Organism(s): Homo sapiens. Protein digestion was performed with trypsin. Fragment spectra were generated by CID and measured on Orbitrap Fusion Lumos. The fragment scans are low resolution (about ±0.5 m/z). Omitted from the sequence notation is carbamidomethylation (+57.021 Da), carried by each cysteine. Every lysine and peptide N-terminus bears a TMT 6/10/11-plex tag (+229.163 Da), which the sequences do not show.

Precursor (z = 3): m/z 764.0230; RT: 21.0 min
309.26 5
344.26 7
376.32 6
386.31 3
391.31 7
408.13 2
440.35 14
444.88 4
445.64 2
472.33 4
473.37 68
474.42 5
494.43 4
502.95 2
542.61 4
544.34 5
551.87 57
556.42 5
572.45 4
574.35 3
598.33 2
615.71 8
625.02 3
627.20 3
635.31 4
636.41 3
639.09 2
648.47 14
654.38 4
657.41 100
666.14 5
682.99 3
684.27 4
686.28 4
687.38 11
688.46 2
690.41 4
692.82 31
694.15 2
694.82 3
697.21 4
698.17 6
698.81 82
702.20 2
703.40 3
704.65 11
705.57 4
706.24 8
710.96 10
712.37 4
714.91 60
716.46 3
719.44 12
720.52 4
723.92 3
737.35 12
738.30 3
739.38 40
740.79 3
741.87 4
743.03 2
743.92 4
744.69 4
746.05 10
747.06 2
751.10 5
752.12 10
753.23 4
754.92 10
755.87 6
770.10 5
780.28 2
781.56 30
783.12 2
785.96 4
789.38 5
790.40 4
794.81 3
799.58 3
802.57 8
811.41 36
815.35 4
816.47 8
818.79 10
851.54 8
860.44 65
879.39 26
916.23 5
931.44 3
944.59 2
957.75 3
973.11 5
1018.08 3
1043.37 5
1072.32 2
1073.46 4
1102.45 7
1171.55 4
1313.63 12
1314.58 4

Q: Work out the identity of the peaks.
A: y(1) 376.32, y(2) 473.37, y(3) 654.38, y(6) 879.39, y(6)(2+) 440.35, b(1) 386.31, b(2) 572.45, b(3) 687.38, b(4) 815.35, b(7) 1102.45, b(7)(2+) 551.87, b(10)(2+) 754.92, b(12)(2+) 818.79, y(3)-98 556.42, y(6)-98 781.56, b(9)-98 1313.63, b(9)-98(2+) 657.41, b(10)-18(2+) 746.05, b(12)-98(2+) 770.10, a(2) 544.34, b(9)(2+) or b(10)-98(2+) 706.24, y(2) M+1 474.42, b(3) M+1 688.46, b(9)-98 M+1 1314.58

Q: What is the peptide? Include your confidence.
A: RWDQTADQT[Phospho]PGAT[Phospho]PK (confidence 0.99)

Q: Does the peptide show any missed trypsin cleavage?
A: 1 left uncut: after R1.